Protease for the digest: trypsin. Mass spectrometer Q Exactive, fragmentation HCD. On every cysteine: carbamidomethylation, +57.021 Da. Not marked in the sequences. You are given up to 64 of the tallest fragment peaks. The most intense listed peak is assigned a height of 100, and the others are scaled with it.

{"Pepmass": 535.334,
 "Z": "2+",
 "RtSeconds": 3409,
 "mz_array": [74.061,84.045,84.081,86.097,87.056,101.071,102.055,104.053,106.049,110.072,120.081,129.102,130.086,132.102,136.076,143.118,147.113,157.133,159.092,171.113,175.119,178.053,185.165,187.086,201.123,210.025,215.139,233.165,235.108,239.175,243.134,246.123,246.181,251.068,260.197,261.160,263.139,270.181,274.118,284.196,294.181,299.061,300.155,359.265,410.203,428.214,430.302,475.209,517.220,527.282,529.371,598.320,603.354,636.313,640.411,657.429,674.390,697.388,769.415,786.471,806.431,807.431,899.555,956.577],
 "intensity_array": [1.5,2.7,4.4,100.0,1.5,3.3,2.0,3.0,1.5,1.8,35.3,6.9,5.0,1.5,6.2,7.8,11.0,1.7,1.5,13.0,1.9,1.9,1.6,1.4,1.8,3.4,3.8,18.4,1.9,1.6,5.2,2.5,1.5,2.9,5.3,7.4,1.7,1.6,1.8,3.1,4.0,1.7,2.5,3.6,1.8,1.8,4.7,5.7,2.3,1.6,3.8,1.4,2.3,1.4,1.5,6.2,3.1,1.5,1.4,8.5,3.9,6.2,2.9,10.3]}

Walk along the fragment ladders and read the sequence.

A precursor at m/z 535.334 with charge 2+ means a neutral mass of 1068.653 Da.

y ions read from the C-terminal end; the starting point is water plus a proton (19.018):
y1 147.113: +128.095 = K
y2 260.197: +113.084 = L/I
y3 359.265: +99.068 = V
y4 430.302: +71.037 = A
y5 529.371: +99.069 = V
y6 657.429: +128.058 = Q
y7 786.471: +129.042 = E
y8 899.555: +113.084 = L/I
y9 956.577: +57.022 = G
From the final y ion to the whole peptide (MH+): 113.08 = L/I

Starting from a proton (1.007), the b series reads from the N-terminus:
b2 171.113: +170.106 = a gap that could be A + V, or G + L/I
b3 284.196: +113.083 = L/I

The sequence assigned to this spectrum is IGLEQVAVIK, and its computed mass is 1068.654 Da. Telling L from I takes more than these masses.

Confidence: firm
Ion assignments:
86.097	imm. L/I
171.113	b2
147.113	y1
956.577	y9
786.471	y7
143.118	a2
129.102	y1-H2O
657.429	y6
260.197	y2
243.134	LE internal
130.086	y1-NH3
430.302	y4
84.081	imm. K-NH3
529.371	y5
215.139	LE-CO internal
359.265	y3
101.071	imm. Q
284.196	b3
899.555	y8
84.045	imm. E-H2O
300.155	GLE internal
102.055	imm. E
428.214	GLEQ internal
270.181	VAV internal